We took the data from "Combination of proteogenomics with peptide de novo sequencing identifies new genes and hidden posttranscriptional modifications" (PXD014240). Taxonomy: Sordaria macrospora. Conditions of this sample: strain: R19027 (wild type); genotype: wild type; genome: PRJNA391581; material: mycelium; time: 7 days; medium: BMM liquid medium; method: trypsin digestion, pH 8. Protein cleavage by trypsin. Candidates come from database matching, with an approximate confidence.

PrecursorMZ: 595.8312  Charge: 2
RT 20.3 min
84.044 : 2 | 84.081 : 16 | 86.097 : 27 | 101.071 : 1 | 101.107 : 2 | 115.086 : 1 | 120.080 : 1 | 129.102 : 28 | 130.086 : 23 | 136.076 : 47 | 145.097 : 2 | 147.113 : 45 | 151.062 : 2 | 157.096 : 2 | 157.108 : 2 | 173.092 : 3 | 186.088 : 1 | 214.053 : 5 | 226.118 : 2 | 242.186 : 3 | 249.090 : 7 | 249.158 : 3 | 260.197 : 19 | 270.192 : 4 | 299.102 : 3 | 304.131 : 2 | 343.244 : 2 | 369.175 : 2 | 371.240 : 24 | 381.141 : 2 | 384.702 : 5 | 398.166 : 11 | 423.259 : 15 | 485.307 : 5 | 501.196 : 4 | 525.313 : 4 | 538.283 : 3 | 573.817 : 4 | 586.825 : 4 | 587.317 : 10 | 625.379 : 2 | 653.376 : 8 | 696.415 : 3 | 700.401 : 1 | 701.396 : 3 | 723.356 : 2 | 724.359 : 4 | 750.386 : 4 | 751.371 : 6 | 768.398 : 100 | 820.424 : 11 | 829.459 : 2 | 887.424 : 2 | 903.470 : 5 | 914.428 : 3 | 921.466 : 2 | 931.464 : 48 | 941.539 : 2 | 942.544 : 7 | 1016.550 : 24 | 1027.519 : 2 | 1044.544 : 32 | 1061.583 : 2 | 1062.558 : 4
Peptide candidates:
1. RLTPGQDYLK [high, 99%]
Mods: none; Chemical formula: C53H87N15O16; Calculated mass: 1189.6455 Da; Explained intensity: 87%; Bonds covered: 7 of 9; Protein: Uncharacterized protein (SMACR_00232, A0A8S9A805); Position in protein: 360-369; Organism: Sordaria macrospora; Residues whose order the peaks leave open: R1-L2, P4-G5
Annotation:
84.04  immonium Q-NH3
84.08  immonium K-NH3
86.10  immonium L/I
101.07  immonium Q
101.11  immonium K
129.10  y1-H2O+
130.09  y1-NH3+
136.08  immonium Y
147.11  y1+
186.09  internal GQ
242.19  y2-H2O+
260.20  y2+
270.19  b2+
343.24  a3+
371.24  b3+
384.70  b7++
398.17  internal PGQD
423.26  y3+
525.31  b5+
538.28  y4+
586.83  precursor-H2O++
587.32  precursor-NH3++
625.38  a6+
653.38  b6+
750.39  b7-H2O+
751.37  b7-NH3+
768.40  b7+
820.42  y7+
903.47  a8+
914.43  b8-NH3+
921.47  y8+
931.46  b8+
1016.55  a9+
1027.52  b9-NH3+
1044.54  b9+